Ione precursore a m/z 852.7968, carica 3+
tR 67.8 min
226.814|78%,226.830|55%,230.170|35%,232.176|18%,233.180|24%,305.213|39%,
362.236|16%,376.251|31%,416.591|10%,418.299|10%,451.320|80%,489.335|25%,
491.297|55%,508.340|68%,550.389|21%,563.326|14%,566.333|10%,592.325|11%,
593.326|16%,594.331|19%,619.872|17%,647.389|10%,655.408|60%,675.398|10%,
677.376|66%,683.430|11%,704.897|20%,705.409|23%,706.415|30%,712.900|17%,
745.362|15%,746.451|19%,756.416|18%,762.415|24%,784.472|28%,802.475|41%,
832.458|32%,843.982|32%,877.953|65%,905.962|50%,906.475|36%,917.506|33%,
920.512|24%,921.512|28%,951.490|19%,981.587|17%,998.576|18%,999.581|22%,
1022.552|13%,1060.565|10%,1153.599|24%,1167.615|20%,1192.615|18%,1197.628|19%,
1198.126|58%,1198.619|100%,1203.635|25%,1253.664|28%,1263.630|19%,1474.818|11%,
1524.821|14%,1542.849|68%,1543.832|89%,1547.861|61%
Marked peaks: 451.32 is y1 | 508.34 is y2 | 655.41 is y3 | 802.48 is y4 | 917.51 is y5 | 1203.64 is y8 | 981.59 is b3 | 491.30 is b3²⁺ | 563.33 is b5²⁺ | 619.87 is b6²⁺ | 677.38 is b7²⁺ | 712.90 is b8²⁺ | 756.42 is b9²⁺ | 877.95 is b11²⁺ | 951.49 is b12²⁺ | 784.47 is y4-H2O | 305.21 is intact tag
Leading candidate: [TMTpro]-K[TMTpro]EDGSIDASQDFFGK[TMTpro] (very high)
Formula: C95[13C]21H181N21[15N]6O36
Monoisotopic mass: 2555.3689 Da
Mass error: -0.1 ppm
Bond coverage: 11 of 14
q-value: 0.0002
Protein match: Asparagine--tRNA ligase (asnS, Q6MP15)
Residues: 238-252
Organism: Bdellovibrio bacteriovorus
Precursor neutral mass: 2555.369 Da

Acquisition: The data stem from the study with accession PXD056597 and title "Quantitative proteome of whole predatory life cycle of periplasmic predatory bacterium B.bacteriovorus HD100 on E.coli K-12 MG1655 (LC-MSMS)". The sample material stems from Bdellovibrio bacteriovorus HD100. Sample conditions: strain: HD100 and K-12 MG1655; material: cell pellet; genotype: wild type; medium: Ca/HEPES buffer. Digestion: trypsin. Run on Orbitrap Fusion Lumos.